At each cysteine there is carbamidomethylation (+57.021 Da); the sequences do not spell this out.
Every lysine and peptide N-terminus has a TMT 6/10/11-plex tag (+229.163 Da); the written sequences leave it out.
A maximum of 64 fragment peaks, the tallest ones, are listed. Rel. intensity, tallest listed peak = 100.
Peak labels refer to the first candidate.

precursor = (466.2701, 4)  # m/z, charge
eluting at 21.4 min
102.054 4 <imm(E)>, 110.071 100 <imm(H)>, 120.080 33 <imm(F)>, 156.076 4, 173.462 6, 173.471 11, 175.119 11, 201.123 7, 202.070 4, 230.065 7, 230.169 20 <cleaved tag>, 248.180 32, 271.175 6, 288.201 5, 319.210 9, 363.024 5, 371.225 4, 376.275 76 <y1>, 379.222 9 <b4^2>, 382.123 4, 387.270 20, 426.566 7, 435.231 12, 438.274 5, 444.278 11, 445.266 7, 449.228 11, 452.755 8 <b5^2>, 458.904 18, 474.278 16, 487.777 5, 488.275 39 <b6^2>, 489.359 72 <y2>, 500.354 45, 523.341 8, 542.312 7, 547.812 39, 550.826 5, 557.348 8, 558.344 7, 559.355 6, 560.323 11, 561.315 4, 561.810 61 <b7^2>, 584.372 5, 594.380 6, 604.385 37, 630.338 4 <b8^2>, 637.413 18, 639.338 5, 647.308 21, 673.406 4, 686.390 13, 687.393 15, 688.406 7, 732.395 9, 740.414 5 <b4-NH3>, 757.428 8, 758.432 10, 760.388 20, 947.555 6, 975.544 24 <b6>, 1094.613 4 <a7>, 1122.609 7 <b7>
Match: IREEFAFHNLK
Reliability: 98%
Molecular formula: C81[13C]8H138N20[15N]2O21
Calculated monoisotopic mass: 1861.0616 Da
Matched intensity: 46%
Source protein: Putative GTP binding protein (CTHT_0001700, G0RZ49)
Taxon: Chaetomium thermophilum
Precursor neutral mass: 1861.051 Da

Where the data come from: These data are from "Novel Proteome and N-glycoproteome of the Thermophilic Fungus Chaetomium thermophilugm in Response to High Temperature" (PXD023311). The sample is from Thermochaetoides thermophila. Experimental condition: strain: CGMCC 3.17990; material: mycelium; medium: CCM medium; time: 3 days growth; temperature: 30, 50 and 55 °C mixed in one TMT set; fraction: 4. Proteins were proteolysed with trypsin. Precursors were fragmented using HCD; instrument: Q Exactive Plus.